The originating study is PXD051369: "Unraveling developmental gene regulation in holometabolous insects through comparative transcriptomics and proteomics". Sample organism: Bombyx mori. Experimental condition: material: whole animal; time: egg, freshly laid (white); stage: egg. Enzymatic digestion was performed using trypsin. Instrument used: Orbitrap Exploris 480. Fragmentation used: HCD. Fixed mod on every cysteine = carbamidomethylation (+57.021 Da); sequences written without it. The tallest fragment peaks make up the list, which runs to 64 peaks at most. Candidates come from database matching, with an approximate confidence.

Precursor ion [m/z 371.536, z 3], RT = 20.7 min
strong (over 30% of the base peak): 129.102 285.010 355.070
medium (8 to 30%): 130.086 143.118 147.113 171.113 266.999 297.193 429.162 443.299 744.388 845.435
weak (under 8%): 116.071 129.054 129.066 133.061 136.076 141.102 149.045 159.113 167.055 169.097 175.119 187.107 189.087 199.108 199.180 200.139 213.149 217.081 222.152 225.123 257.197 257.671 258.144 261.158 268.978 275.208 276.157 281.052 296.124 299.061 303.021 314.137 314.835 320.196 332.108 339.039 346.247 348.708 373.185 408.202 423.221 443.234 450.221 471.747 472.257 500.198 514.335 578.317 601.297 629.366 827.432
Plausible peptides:
1. VAPTDDAPAKK, probability 99%
Mods: none
Explained intensity: 44%
Bonds covered: 9 of 10
Neutral mass: 1111.586 Da
Order taken from the database: V1-A2
Fragment annotation:
* 129.102 = y1-18
* 130.086 = y1-17
* 143.118 = a2
* 147.113 = y1
* 171.113 = b2
* 222.152 = y4^2
* 257.197 = y2-18
* 257.671 = y5^2
* 275.208 = y2
* 296.124 = internal PTD-18
* 297.193 = internal PAK
* 314.137 = internal PTD
* 314.835 = y9^3
* 332.108 = internal TDD
* 346.247 = y3
* 423.221 = y8^2
* 429.162 = internal PTDD
* 443.299 = y4
* 471.747 = y9^2
* 500.198 = internal PTDDA
* 514.335 = y5
* 629.366 = y6
* 744.388 = y7
* 827.432 = y8-18
* 845.435 = y8